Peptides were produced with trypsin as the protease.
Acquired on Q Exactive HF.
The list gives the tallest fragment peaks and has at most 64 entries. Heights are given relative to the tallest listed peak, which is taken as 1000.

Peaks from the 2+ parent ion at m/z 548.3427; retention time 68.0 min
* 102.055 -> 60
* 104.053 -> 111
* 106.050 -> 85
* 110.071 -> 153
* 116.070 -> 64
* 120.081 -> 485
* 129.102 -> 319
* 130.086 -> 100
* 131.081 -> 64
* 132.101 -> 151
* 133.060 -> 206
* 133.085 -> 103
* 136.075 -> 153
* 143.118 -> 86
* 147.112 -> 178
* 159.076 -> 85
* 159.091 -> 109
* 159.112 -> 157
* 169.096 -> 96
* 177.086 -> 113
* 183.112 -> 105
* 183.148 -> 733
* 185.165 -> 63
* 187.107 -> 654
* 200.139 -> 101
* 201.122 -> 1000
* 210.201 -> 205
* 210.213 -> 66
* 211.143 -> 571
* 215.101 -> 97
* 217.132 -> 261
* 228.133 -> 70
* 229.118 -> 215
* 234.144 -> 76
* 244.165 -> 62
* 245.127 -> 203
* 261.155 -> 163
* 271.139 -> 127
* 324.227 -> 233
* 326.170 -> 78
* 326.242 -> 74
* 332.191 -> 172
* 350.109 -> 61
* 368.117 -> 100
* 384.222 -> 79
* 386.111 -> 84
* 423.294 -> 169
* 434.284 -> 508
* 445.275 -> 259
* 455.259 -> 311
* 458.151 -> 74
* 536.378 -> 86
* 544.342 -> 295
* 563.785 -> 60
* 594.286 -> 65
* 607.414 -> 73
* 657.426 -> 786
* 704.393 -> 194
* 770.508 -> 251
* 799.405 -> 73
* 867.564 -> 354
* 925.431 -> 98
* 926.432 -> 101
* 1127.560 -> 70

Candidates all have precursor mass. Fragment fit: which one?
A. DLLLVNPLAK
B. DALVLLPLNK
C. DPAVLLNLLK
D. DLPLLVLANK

Option: D; peptide: DLPLLVLANK. Looking at matched b and y ions, we get 4 for A, 2 for B, 1 for C and 11 for D.

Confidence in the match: secure
Fragment matches:
147.112,y1
261.155,y2
332.191,y3
445.275,y4
544.342,y5
657.426,y6
770.508,y7
867.564,y8
434.284,y8++
229.118,b2
326.170,b3
129.102,y1-H2O
130.086,y1-NH3
201.122,a2
324.227,LPL internal
326.242,LLV internal
423.294,PLLV internal
536.378,PLLVL internal
607.414,PLLVLA internal